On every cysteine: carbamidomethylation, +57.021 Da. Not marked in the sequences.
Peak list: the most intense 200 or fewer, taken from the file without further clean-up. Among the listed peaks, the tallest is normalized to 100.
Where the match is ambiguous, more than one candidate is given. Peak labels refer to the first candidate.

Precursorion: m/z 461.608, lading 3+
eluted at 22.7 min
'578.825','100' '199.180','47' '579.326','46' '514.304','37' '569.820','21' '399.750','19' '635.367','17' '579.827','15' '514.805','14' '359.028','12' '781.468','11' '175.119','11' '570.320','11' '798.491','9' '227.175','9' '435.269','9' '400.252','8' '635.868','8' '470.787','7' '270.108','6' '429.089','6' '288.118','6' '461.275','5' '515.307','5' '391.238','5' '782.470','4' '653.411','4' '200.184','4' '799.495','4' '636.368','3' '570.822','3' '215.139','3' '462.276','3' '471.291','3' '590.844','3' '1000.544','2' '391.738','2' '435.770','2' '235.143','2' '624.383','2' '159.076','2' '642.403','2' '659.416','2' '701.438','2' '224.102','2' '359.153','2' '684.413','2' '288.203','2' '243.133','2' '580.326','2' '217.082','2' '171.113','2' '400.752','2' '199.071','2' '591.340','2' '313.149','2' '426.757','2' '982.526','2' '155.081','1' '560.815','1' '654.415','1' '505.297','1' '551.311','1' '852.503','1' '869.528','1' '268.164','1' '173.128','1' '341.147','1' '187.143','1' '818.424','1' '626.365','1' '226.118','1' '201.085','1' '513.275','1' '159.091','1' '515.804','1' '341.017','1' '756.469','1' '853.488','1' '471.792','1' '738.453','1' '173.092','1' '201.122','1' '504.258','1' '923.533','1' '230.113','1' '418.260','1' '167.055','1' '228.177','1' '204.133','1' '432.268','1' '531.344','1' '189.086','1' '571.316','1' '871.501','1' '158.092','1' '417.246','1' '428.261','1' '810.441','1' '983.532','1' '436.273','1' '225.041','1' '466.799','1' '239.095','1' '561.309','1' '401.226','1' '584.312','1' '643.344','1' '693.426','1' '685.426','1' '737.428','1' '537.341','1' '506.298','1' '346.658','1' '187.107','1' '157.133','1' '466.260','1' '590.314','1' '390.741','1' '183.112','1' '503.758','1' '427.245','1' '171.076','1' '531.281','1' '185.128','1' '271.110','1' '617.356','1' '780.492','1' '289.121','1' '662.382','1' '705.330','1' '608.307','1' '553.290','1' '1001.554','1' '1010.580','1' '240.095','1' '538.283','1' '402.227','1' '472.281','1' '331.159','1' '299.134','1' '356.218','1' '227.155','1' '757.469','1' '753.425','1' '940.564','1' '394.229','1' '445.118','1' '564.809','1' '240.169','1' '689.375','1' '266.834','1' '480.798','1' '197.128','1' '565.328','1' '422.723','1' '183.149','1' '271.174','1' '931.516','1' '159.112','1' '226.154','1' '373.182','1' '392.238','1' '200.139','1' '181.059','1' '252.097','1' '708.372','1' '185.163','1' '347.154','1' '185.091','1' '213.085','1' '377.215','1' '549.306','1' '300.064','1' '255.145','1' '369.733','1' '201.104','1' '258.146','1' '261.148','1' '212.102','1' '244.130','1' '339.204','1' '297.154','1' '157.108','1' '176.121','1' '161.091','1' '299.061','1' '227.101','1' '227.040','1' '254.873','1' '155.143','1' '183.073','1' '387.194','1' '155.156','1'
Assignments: 175.12 = y(1), 701.44 = y(6), 798.49 = y(7), 399.75 = y(7)^2, 869.53 = y(8), 435.27 = y(8)^2, 940.56 = y(9), 470.79 = y(9)^2, 514.30 = y(10)^2, 578.83 = y(11)^2, 635.37 = y(12)^2, 227.18 = b(2), 356.22 = b(3), 157.11 = y(1)-H2O, 158.09 = y(1)-NH3, 401.23 = y(3)-NH3, 684.41 = y(6)-NH3, 781.47 = y(7)-NH3, 390.74 = y(7)-H2O^2, 391.24 = y(7)-NH3^2, 852.50 = y(8)-NH3, 426.76 = y(8)-NH3^2, 923.53 = y(9)-NH3, 1010.58 = y(10)-NH3, 505.30 = y(10)-H2O^2, 569.82 = y(11)-H2O^2, 626.37 = y(12)-H2O^2, 199.18 = a(2), 155.08 = internal PG, 159.08 = internal SA, 171.11 = internal GI, 173.13 = internal IS-CO, 183.11 = internal IS-H2O, 189.09 = internal ES-CO, 199.07 = internal ES-H2O, 201.12 = internal IS, 212.10 = internal SAA-H2O, 215.14 = internal IE-CO, 217.08 = internal ES, 226.12 = internal APG, 230.11 = internal SAA, 243.13 = internal IE, 268.16 = internal PGI, 270.11 = internal ESA-H2O, 288.12 = internal ESA, 297.15 = internal AAPG, 339.20 = internal APGI, 359.15 = internal ESAA, 624.38 = internal PGIISR, 176.12 = y(1) iso1, 200.18 = a(2) iso1, 228.18 = b(2) iso1, 271.11 = internal ESA-H2O iso1, 289.12 = internal ESA iso1, 391.74 = y(7)-NH3^2 iso1, 392.24 = y(7)-NH3^2 iso2, 400.25 = y(7)^2 iso1, 400.75 = y(7)^2 iso2, 435.77 = y(8)^2 iso1, 436.27 = y(8)^2 iso2, 471.29 = y(9)^2 iso1, 471.79 = y(9)^2 iso2, 514.81 = y(10)^2 iso1, 515.31 = y(10)^2 iso2, 570.32 = y(11)-H2O^2 iso1, 570.82 = y(11)-H2O^2 iso2, 579.33 = y(11)^2 iso1, 579.83 = y(11)^2 iso2, 580.33 = y(11)^2 iso3, 635.87 = y(12)^2 iso1, 636.37 = y(12)^2 iso2, 782.47 = y(7)-NH3 iso1, 799.50 = y(7) iso1
Candidates:
#1 LIESAAPGIISRR - secure
Molecular formula: C60H107N19O18; Theoretical neutral mass: 1381.8041 Da; Observed mass: 1381.802 Da

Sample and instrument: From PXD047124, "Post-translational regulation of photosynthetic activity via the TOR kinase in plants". This sample is of Nicotiana benthamiana origin. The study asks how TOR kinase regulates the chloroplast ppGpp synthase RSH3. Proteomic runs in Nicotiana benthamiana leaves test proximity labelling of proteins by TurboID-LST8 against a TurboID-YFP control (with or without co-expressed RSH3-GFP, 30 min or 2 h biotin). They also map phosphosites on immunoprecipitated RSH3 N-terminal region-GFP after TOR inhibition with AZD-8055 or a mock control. Sample details: material: leaf. Digest: trypsin. Spectra were recorded on Q Exactive using HCD fragmentation.